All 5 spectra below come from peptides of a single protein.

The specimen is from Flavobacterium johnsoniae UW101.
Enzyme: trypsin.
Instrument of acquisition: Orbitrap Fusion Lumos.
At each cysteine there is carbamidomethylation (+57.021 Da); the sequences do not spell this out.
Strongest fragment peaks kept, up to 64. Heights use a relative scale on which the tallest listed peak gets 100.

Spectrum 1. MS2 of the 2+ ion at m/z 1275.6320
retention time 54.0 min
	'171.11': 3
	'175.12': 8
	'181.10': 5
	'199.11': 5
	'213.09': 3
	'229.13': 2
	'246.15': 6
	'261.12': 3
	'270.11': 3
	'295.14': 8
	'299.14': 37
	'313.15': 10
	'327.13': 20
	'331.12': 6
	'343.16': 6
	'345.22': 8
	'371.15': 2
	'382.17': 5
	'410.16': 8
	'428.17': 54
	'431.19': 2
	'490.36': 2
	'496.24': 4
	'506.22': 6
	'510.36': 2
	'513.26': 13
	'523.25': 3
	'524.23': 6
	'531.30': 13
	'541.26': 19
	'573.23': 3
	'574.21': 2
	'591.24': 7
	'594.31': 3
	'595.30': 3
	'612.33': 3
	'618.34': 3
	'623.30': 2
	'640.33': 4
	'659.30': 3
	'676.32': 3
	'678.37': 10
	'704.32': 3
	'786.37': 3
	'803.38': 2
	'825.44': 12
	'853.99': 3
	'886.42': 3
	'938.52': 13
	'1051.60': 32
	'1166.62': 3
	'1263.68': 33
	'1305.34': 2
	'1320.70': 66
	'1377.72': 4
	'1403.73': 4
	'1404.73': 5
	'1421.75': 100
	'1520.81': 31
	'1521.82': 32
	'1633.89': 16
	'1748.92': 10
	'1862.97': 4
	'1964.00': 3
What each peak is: 175.12 is y1+ | 246.15 is y2+ | 345.22 is y3+ | 531.30 is y4+ | 678.37 is y5+ | 825.44 is y6+ | 938.52 is y7+ | 1051.60 is y8+ | 1166.62 is y9+ | 1263.68 is y10+ | 1320.70 is y11+ | 1421.75 is y12+ | 1520.81 is y13+ | 1633.89 is y14+ | 1748.92 is y15+ | 1862.97 is y16+ | 1964.00 is y17+ | 327.13 is b2+ | 229.13 is y2-NH3+ | 1403.73 is y12-H2O+ | 1404.73 is y12-NH3+ | 299.14 is a2+ | 171.11 is int VA | 181.10 is int PT-H2O | 199.11 is int PT | 213.09 is int PD | 261.12 is int YP | 270.11 is int GPD | 295.14 is int PTN-H2O | 313.15 is int PTN | 331.12 is int TND | 343.16 is int NDL | 371.15 is int TGPD | 428.17 is int PTND | 541.26 is int PTNDL | 640.33 is int PTNDLV | 1521.82 is y13+ isotope
Best candidate: YYYPTNDLVTGPDILFFWVAR (confident)

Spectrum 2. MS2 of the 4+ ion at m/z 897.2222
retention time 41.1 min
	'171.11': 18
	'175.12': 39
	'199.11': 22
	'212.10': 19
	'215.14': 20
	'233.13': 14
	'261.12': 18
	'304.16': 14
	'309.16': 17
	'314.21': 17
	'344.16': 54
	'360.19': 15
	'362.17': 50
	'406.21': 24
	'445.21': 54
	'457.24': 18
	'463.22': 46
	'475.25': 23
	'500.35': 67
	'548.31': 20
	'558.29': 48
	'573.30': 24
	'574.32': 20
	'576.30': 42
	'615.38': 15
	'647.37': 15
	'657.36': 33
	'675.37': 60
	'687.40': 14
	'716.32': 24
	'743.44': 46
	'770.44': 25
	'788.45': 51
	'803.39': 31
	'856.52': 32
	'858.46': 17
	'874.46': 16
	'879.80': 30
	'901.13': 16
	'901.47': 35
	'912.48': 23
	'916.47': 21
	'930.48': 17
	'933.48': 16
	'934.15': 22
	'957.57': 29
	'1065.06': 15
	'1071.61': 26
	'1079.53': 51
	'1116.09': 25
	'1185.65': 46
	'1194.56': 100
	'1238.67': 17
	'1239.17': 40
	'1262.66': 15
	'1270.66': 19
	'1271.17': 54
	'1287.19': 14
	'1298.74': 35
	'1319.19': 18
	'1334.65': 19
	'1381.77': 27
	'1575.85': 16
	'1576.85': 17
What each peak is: 175.12 is y1+ | 500.35 is y4+ | 615.38 is y5+ | 743.44 is y6+ | 856.52 is y7+ | 957.57 is y8+ | 1071.61 is y9+ | 1185.65 is y10+ | 1298.74 is y11+ | 901.13 is y24+++ | 933.48 is y25+++ | 199.11 is b2+ | 362.17 is b3+ | 463.22 is b4+ | 576.30 is b5+ | 675.37 is b6+ | 788.45 is b7+ | 1381.77 is y12-CH4SO+ | 1575.85 is y14-CH4SO+ | 344.16 is b3-H2O+ | 445.21 is b4-H2O+ | 558.29 is b5-H2O+ | 657.36 is b6-H2O+ | 770.44 is b7-H2O+ | 171.11 is a2+ | 548.31 is a5+ | 647.37 is a6+ | 212.10 is int PN | 215.14 is int TI | 233.13 is int PY-CO | 261.12 is int PY | 309.16 is int PPN | 314.21 is int TIV | 406.21 is int PPPN | 475.25 is int PYTI | 574.32 is int PYTIV | 687.40 is int PYTIVI | 901.47 is y24+++ isotope | 1576.85 is y14-CH4SO+ isotope
Best candidate: TPYTIVIPPPNVTGVLHM[Oxidation]GHM[Oxidation]LNNTIQDVLIR (confident)

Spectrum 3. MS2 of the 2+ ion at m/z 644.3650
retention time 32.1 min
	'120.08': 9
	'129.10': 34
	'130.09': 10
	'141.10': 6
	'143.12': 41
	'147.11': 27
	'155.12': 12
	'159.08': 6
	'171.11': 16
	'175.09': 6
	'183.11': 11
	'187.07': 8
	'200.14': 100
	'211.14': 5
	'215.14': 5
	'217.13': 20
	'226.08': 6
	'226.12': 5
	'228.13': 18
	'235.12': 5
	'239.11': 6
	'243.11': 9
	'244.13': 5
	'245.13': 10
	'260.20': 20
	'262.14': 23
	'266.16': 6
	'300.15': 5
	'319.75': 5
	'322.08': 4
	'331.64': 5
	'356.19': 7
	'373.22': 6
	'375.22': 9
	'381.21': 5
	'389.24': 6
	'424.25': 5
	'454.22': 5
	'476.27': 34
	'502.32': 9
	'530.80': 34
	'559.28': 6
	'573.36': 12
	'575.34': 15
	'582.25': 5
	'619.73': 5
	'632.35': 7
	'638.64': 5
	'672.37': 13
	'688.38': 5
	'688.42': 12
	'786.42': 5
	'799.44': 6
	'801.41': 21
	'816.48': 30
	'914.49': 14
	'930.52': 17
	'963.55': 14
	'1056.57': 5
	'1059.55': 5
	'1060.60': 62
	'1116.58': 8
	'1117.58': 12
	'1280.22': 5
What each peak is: 147.11 is y1+ | 260.20 is y2+ | 389.24 is y3+ | 502.32 is y4+ | 573.36 is y5+ | 688.38 is y6+ | 816.48 is y7+ | 963.55 is y8+ | 1060.60 is y9+ | 530.80 is y9++ | 228.13 is b2+ | 786.42 is b7+ | 129.10 is y1-H2O+ | 130.09 is y1-NH3+ | 200.14 is a2+ | 159.08 is int DA-CO | 187.07 is int DA | 211.14 is int IP | 217.13 is int PF-CO | 244.13 is int KD | 245.13 is int PF | 300.15 is int DAI | 373.22 is int PFK | 559.28 is int PFKDA | 672.37 is int PFKDAI | 120.08 is imm(F)
Best candidate: NIPFKDAIELK (confident)
Probable second peptide in the scan: GLGENQLVTLDK, 2+, precursor 643.85. Ions: 171.11 is b2+ | 262.14 is y2+ | 375.22 is y3+ | 476.27 is y4+ | 575.34 is y5+ | 688.42 is y6+ | 930.52 is y8+ | 1116.58 is y10+

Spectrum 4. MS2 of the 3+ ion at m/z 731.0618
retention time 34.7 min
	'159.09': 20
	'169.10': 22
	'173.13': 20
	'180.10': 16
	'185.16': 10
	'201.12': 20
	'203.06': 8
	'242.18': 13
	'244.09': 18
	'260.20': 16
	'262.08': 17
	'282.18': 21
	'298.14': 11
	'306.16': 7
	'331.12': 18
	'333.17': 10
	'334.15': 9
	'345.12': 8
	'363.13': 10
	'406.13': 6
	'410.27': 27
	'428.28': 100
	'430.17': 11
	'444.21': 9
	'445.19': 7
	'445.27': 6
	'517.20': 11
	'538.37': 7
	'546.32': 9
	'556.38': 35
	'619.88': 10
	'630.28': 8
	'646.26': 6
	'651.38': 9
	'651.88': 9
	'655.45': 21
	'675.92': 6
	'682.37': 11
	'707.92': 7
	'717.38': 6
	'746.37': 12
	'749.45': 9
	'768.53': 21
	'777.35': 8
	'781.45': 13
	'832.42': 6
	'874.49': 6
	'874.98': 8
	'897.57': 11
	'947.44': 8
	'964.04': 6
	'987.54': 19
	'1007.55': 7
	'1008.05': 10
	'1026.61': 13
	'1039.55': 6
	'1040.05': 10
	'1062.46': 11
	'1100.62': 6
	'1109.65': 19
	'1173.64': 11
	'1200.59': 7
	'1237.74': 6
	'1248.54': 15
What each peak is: 260.20 is y2+ | 428.28 is y4+ | 556.38 is y5+ | 655.45 is y6+ | 768.53 is y7+ | 897.57 is y8+ | 1026.61 is y9+ | 1173.64 is y10+ | 651.38 is y11++ | 707.92 is y12++ | 781.45 is y13++ | 874.49 is y14++ | 1039.55 is y17++ | 201.12 is b2+ | 444.21 is b4+ | 630.28 is b5+ | 777.35 is b6+ | 242.18 is y2-H2O+ | 410.27 is y4-H2O+ | 1109.65 is y10-CH4SO+ | 1237.74 is y11-CH4SO+ | 675.92 is y12-CH4SO++ | 749.45 is y13-CH4SO++ | 1007.55 is y17-CH4SO++ | 298.14 is b3-H2O+ | 173.13 is a2+ | 169.10 is int PA | 203.06 is int SD | 244.09 is int DQ | 282.18 is int PAI | 306.16 is int WF-CO | 331.12 is int SDQ | 334.15 is int WF | 406.13 is int M[Oxidation]EE | 430.17 is int DQW | 517.20 is int SDQW | 159.09 is imm(W) | 651.88 is y11++ isotope | 874.98 is y14++ isotope | 1008.05 is y17-CH4SO++ isotope | 1040.05 is y17++ isotope
Best candidate: LSDQWFLKM[Oxidation]EELVKPAIK (confident)

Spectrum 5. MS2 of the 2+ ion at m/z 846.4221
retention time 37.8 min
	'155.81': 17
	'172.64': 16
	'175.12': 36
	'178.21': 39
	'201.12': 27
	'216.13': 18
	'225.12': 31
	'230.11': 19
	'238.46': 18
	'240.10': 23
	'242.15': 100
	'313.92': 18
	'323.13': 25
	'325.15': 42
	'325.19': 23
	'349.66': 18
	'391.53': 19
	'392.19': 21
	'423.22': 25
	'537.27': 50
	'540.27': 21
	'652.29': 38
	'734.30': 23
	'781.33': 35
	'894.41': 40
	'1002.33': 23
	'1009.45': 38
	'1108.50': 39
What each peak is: 423.22 is y3+ | 537.27 is y4+ | 652.29 is y5+ | 781.33 is y6+ | 894.41 is y7+ | 1009.45 is y8+ | 1108.50 is y9+ | 242.15 is b2+ | 225.12 is b2-NH3+ | 230.11 is int QT
Best candidate: LQQTLVDIEDNFEK (confident)

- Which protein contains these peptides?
  Valine--tRNA ligase (valS, A5FHM0).

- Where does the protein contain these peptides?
  TPYTIVIPPPNVTGVLHMGHMLNNTIQDVLIR (34-65), LSDQWFLKMEELVKPAIK (354-371), YYYPTNDLVTGPDILFFWVAR (485-505), LQQTLVDIEDNFEK (622-635), NIPFKDAIELK (749-759).

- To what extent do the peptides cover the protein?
  Of the 877 residues in the protein, the peptides cover 96, or 11%.